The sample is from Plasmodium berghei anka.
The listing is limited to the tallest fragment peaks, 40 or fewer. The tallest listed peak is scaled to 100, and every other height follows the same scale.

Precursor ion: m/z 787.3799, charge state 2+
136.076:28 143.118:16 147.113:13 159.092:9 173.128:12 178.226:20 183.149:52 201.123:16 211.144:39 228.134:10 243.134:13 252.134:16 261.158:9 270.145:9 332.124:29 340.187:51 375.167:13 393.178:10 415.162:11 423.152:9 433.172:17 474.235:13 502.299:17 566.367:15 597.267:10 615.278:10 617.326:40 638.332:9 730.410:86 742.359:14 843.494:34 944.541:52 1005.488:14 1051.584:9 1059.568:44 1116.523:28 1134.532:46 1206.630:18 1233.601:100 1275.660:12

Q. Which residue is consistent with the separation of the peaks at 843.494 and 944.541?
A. Taking the difference yields 101.047, in agreement with threonine (T), residue mass 101.048.

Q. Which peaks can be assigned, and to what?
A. 147.113 [y1 +K]; 502.299 [y4 +NQL]; 617.326 [y5 +D]; 730.410 [y6 +I]; 843.494 [y7 +I]; 944.541 [y8 +T]; 1059.568 [y9 +D]; 1206.630 [y10 +F]; 201.123 [b2 +LS]; 1275.660 [y11-H3PO4]; 638.332 [y11-H3PO4++]; 270.145 [b3-H3PO4]; 173.128 [a2]

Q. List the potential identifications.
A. LSS[Phospho]FDTIIDNQLK (prob. 98%)